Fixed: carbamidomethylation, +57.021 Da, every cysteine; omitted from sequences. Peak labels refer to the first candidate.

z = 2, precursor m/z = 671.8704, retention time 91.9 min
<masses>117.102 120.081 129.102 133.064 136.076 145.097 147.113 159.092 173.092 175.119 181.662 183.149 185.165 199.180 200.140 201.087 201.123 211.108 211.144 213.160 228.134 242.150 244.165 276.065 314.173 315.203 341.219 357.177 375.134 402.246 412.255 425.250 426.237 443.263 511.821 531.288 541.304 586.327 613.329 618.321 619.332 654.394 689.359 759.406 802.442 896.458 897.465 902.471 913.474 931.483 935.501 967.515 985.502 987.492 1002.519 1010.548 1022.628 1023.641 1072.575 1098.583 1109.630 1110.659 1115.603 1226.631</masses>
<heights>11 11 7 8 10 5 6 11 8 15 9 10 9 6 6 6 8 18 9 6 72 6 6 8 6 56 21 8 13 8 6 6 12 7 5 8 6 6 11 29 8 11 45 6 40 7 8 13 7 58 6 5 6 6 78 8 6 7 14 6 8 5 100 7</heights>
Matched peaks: 175.119 y1, 402.246 y3, 531.288 y4, 618.321 y5, 689.359 y6, 802.442 y7, 931.483 y8, 1002.519 y9, 1115.603 y10, 228.134 b2, 341.219 b3, 412.255 b4, 541.304 b5, 913.474 y8-H2O, 985.502 y9-NH3, 1098.583 y10-NH3, 1226.631 y11-NH3, 613.329 y11-H2O^2+, 211.108 b2-NH3, 200.140 a2, 173.092 internal AE-CO, 201.087 internal AE, 242.150 internal QL, 314.173 internal LAE, 357.177 internal ELN
Leading candidate: VQLAELASELNR
Match confidence: secure
Mods: none
Chemical formula: C57H99N17O20
Calculated monoisotopic mass: 1341.7252 Da
Error: +0.8 ppm
Explained intensity: 61%
Backbone bonds with an ion: 9 of 11
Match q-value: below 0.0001
From protein: Bifunctional protein GlmU (glmU, P9WMN3)
Position in protein: 242-253
Neutral mass: 1341.726 Da
Order not shown by the fragments: V1-Q2, L10-N11

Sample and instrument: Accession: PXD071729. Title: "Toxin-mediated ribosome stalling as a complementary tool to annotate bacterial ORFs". The biological material was derived from Mycobacterium tuberculosis H37Rv. Proteins were subjected to digestion with trypsin. Measured on Orbitrap Eclipse.